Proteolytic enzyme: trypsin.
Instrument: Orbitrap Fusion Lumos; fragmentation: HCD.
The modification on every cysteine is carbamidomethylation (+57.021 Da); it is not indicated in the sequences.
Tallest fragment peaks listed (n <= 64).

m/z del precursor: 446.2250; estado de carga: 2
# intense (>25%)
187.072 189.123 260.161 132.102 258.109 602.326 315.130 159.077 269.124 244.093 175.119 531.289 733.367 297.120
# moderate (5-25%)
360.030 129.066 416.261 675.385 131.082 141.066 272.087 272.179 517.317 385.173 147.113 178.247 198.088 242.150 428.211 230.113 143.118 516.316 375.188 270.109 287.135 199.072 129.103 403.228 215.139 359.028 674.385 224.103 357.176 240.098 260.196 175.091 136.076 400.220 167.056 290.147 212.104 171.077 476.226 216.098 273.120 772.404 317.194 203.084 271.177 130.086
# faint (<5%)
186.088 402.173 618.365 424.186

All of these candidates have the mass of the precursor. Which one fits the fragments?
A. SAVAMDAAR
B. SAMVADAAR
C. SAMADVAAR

SAMADVAAR, candidate C. Matched fragment ions of the b and y series: 4 for A, 5 for B and 7 for C.

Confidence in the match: 0.90
What each peak is: a2 131.082, b2-H2O 141.066, b2 159.077, y1 175.119, int(VAA) 242.150, y3 317.194, int(ADVA) 357.176, y4 416.261, y5 531.289, y6 602.326, y7 733.367